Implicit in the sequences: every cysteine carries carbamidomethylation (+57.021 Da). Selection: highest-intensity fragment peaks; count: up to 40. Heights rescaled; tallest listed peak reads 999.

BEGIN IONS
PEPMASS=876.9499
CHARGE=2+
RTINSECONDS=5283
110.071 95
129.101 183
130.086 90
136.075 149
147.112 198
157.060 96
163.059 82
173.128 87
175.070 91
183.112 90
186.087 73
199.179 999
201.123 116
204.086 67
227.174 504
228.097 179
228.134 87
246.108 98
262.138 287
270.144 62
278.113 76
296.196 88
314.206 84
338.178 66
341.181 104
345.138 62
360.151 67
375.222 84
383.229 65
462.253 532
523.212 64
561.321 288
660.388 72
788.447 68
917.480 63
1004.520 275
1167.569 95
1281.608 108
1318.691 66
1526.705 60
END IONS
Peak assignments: 147.11 -> y1, 262.14 -> y2, 375.22 -> y3, 462.25 -> y4, 561.32 -> y5, 660.39 -> y6, 788.45 -> y7, 917.48 -> y8, 1004.52 -> y9, 227.17 -> b2, 314.21 -> b3, 129.10 -> y1-H2O, 130.09 -> y1-NH3, 296.20 -> b3-H2O, 383.23 -> b4-H2O, 199.18 -> a2, 157.06 -> SS-H2O internal, 173.13 -> LS-CO internal, 175.07 -> SS internal, 183.11 -> LS-H2O internal, 186.09 -> AN internal, 201.12 -> LS internal, 228.10 -> SSA-H2O internal, 228.13 -> QV internal, 246.11 -> SSA internal, 278.11 -> NY internal, 345.14 -> SEQ internal, 360.15 -> SSAN internal, 136.08 -> imm Y
Likeliest peptide: LLSSANYSEQVVSLDK (99%)
Modified residues: none
Calculated mass: 1751.8941 Da
Mass error: -5.1 ppm
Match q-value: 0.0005
Measured neutral mass: 1751.885 Da

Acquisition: Protease used: trypsin. Spectra from Q Exactive, fragmentation method HCD.